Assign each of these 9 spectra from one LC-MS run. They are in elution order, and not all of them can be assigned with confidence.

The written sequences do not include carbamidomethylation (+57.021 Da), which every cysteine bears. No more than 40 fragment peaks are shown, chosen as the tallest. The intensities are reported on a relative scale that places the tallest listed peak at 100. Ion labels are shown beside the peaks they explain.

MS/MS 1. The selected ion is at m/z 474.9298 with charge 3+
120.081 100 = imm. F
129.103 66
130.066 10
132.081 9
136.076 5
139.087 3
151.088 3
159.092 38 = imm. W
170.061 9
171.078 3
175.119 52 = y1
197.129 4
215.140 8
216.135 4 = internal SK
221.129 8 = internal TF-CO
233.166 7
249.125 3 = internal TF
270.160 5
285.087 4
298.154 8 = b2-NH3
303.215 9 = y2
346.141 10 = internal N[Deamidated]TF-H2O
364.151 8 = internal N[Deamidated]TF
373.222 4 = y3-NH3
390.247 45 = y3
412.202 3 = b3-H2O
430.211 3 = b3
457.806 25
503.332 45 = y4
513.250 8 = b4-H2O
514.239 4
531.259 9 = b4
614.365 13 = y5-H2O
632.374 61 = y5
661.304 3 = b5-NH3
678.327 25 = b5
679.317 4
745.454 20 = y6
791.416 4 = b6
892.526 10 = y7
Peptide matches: {"KWN[Deamidated]TFIELSKR": "confident, 98%"}
Elemental formula: C66H103N17O18
Calculated monoisotopic mass: 1421.7667 Da

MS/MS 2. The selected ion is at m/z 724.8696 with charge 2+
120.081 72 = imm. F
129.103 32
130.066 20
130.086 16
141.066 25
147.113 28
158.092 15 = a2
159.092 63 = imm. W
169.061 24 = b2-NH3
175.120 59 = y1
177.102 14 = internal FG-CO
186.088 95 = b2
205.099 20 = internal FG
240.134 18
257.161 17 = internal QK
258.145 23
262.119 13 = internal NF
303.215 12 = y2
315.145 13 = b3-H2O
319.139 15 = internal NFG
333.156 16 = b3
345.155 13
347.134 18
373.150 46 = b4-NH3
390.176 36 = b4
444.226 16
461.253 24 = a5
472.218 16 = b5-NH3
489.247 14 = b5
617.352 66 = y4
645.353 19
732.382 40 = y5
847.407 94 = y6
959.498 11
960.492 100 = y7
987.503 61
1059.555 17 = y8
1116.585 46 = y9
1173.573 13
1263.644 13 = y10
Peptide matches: {"ANFGVLN[Deamidated]DWQKR": "confident, 99%"}
Elemental formula: C65H97N19O19
Calculated monoisotopic mass: 1447.7208 Da

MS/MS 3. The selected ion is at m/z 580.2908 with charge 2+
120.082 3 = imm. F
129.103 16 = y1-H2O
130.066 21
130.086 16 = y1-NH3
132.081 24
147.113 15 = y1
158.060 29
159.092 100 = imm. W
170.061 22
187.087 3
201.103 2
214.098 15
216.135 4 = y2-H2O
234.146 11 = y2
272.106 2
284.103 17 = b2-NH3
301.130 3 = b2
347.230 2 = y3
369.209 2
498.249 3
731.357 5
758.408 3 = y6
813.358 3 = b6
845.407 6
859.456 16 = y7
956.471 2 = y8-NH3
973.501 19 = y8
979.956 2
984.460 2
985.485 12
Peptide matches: {"WNTFIELSK and a sodium ion in place of a proton (+21.982 Da), position not fixed by the fragments": "fairly confident, 90%"}

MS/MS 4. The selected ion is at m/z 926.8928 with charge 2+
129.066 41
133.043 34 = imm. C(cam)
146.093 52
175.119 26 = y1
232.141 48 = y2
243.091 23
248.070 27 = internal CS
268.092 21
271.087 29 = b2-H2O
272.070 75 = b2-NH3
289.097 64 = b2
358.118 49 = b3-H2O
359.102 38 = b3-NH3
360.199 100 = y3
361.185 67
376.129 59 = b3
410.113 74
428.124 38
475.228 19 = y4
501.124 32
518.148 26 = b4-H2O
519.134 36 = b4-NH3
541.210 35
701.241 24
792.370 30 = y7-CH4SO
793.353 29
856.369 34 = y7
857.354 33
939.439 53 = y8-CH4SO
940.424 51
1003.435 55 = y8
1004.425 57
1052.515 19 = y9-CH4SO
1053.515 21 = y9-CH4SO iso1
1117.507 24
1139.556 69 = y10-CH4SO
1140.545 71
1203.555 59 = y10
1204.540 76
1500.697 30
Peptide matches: {"QCSCISIFSFM[Oxidation]N[Deamidated]QGR selected as M+1": "leaning, 65%", "QCSCISIFSFM[Oxidation]N[Deamidated]Q[Deamidated]GR": "doubtful, 10%", "QCSCISIFSFM[Oxidation]NQ[Deamidated]GR selected as M+1": "doubtful, 10%"}
Deamidation and a 13C precursor both add about 1 Da.

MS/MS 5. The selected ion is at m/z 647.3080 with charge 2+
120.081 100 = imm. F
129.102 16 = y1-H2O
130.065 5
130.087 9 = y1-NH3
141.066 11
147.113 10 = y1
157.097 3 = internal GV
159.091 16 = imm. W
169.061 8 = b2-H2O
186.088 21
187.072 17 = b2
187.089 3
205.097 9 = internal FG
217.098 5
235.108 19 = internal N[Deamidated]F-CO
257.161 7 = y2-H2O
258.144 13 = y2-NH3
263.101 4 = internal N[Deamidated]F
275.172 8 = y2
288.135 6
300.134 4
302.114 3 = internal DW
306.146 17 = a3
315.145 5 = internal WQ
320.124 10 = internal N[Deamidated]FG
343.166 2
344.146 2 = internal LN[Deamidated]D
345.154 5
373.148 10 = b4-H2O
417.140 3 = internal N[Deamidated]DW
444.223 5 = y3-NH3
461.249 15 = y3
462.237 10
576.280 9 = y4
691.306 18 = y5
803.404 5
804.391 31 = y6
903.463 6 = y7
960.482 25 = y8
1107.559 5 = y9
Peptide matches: {"AN[Deamidated]FGVLN[Deamidated]DWQK": "fairly confident, 90%", "ANFGVLN[Deamidated]DWQK selected as M+1": "doubtful, 5%"}
Deamidation and a 13C precursor both add about 1 Da.
Elemental formula: C59H84N14O19
Calculated monoisotopic mass: 1292.6037 Da

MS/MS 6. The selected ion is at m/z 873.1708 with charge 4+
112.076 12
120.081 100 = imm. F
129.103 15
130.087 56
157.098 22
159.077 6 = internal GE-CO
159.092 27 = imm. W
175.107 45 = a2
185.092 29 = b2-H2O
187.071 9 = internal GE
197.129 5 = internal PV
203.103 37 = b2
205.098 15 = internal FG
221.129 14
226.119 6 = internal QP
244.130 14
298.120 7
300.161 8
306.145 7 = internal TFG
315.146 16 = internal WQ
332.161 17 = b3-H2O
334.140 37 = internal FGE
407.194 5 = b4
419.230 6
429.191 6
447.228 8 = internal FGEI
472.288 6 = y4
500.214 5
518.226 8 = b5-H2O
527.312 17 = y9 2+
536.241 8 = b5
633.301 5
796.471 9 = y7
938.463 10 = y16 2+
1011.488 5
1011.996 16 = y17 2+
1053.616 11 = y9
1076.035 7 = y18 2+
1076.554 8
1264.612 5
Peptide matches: {"TTFGEIWQN[Deamidated]FNKFGPTEYCN[Deamidated]TRPVQPISR": "doubtful, 25%", "TTFGEIWQNFN[Deamidated]KFGPTEYCN[Deamidated]TRPVQPISR": "doubtful, 25%", "TTFGEIWQNFNKFGPTEYCN[Deamidated]TRPVQPISR selected as M+1": "doubtful, 20%", "TTFGEIWQ[Deamidated]NFNKFGPTEYCN[Deamidated]TRPVQPISR": "doubtful, 15%"}

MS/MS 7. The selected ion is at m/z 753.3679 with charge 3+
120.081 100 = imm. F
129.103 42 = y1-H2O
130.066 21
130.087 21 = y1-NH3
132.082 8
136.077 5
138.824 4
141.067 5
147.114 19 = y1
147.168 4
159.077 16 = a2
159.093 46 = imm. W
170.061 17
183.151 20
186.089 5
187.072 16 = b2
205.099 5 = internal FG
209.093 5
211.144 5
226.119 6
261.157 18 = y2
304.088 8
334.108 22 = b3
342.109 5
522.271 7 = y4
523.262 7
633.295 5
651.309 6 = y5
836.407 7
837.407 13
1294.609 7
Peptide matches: {"DAM[Oxidation]LVARTTFGEIWQ[Deamidated]NFNK": "doubtful, 35%", "DAM[Oxidation]LVARTTFGEIWQN[Deamidated]FNK": "doubtful, 25%", "DAM[Oxidation]LVARTTFGEIWQNFNK selected as M+1": "doubtful, 10%", "DAM[Oxidation]LVARTTFGEIWQNFN[Deamidated]K": "doubtful, 5%"}
Deamidation and a 13C precursor both add about 1 Da.

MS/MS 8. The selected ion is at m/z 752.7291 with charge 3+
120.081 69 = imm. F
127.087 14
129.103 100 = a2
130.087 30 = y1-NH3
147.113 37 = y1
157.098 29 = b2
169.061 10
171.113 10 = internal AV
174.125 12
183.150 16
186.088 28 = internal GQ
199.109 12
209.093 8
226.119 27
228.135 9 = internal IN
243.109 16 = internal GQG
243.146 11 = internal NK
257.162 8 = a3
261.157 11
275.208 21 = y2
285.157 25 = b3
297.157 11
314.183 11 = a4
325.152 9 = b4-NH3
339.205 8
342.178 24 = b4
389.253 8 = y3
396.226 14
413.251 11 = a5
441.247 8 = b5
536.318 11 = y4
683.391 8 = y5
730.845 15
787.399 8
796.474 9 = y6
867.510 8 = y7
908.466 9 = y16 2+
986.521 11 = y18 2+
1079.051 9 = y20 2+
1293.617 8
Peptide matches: {"VGQGVINPLSSEAVALFFNKK plus a calcium ion in place of two protons (+37.947 Da), site not determined": "fairly confident, 90%"}

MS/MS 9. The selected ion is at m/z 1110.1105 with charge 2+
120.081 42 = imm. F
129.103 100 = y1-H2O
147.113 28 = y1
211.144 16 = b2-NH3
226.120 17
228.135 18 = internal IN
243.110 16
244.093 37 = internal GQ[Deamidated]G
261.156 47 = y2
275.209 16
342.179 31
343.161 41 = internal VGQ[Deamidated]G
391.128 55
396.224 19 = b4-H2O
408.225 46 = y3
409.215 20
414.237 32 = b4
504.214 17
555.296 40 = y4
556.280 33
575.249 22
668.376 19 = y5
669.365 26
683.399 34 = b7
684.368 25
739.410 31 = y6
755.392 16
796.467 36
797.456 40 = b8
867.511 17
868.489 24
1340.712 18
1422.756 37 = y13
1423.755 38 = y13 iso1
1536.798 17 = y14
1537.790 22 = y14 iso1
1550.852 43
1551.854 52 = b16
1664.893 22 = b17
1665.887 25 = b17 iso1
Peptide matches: {"KVGQ[Deamidated]GVINPLSSEAVALFFNK": "leaning, 75%", "KVGQGVIN[Deamidated]PLSSEAVALFFNK": "doubtful, 5%"}
The site of the modification is ambiguous.

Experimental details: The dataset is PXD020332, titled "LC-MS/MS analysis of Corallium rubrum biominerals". The sample under study is from Corallium rubrum. The study characterises the proteins of the organic matrix of the two calcite biominerals of the Mediterranean red coral, the axial skeleton and the sclerites, to understand octocoral biomineralization and its evolution. Pooled axial skeleton and sclerite material was decalcified and split into acid-soluble and acid-insoluble organic matrix fractions, each analysed once by LC-MS/MS. Sample conditions: material: sclerites; extract: insoluble organic matrix (acetic acid insoluble); setting: aquarium-cultured colonies, 18 °C seawater. Proteins were digested with trypsin. Measurements were performed with Q Exactive HF as the instrument.